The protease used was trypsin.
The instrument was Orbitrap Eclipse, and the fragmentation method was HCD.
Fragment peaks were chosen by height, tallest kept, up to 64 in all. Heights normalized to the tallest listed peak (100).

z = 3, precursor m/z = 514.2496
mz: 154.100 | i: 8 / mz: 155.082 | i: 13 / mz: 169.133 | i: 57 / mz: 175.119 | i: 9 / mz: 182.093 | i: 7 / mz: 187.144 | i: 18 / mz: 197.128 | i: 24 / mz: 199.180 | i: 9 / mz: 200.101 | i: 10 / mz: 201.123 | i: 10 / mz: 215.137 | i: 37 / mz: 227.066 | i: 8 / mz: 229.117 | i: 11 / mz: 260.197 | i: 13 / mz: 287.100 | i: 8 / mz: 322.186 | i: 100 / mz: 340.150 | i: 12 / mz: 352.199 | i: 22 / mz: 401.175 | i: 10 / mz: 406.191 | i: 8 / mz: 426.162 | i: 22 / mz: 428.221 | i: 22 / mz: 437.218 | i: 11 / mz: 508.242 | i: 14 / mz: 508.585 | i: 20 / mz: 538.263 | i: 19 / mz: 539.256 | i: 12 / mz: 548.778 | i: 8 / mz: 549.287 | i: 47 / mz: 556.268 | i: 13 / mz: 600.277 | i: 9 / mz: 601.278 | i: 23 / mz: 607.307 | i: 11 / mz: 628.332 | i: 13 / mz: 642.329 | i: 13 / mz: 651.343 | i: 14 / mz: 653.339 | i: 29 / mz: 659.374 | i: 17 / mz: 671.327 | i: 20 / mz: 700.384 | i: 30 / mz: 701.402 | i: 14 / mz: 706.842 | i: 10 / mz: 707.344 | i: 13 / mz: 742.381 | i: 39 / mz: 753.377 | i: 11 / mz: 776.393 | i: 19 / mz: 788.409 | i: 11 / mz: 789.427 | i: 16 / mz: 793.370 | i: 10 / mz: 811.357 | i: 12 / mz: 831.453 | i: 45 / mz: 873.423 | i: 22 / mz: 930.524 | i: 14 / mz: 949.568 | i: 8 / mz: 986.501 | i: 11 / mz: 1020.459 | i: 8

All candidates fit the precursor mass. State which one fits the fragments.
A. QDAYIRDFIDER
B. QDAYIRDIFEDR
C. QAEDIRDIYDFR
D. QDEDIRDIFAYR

Answer: C
Matched ions (b and y): 2 for A, 2 for B, 8 for C and 2 for D.

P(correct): 99%
What each peak is: 322.19 is y2, 549.29 is y8++, 601.28 is b10-H2O++, 426.16 is b4-H2O, 671.33 is y10++, 508.59 is precursor-NH3+++, 508.24 is precursor-H2O+++, 707.34 is y11++ isotope, 811.36 is b7-NH3, 539.26 is b5-H2O, 437.22 is y3, 200.10 is b2, 706.84 is y11++, 175.12 is y1, 600.28 is y4, 406.19 is y6-NH3++, 182.09 is b2-H2O
Apparently also in the isolation window: THLPGFVEQAEALK/3 at m/z 513.94, with 260.20 is y2, 352.20 is b3, 653.34 is b6, 659.37 is y6, 788.41 is y7